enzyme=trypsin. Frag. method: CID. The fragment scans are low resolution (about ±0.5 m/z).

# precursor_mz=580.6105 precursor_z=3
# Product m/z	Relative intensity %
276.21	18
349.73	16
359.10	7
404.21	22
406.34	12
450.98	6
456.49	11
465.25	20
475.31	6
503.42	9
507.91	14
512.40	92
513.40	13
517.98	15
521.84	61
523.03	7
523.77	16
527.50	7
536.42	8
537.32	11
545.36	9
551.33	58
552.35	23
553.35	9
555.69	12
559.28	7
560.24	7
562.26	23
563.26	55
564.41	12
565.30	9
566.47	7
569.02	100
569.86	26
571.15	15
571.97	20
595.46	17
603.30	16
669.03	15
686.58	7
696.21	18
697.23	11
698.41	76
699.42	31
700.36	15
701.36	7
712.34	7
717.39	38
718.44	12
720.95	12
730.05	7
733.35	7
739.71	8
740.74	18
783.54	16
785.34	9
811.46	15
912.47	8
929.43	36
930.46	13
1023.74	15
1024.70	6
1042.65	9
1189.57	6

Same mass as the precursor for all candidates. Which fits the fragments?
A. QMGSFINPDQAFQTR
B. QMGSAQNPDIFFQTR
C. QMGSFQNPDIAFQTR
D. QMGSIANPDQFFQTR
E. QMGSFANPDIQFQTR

Best fit: B
Matched b and y fragment ions: 8 for A, 19 for B, 8 for C, 10 for D and 9 for E.

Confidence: very strong
Identified fragments: 276.21 = y2 | 349.73 = y5++ | 359.10 = b7++ | 404.21 = b4 or y3 | 406.34 = y6++ | 465.25 = b9++ | 475.31 = b5 | 503.42 = y8-H2O++ | 512.40 = y8++ | 521.84 = b10++ | 551.33 = y4 | 552.35 = y4 M+1 | 560.24 = y9-H2O++ | 569.02 = y9++ | 595.46 = b11++ | 603.30 = b6 | 669.03 = y11++ or b12++ | 698.41 = y5 | 699.42 = y5 M+1 | 712.34 = y12++ | 717.39 = b7 | 718.44 = b7 M+1 | 783.54 = b14++ | 811.46 = y6 | 912.47 = b9-NH3 | 929.43 = b9 | 930.46 = b9 M+1 | 1042.65 = b10 | 1189.57 = b11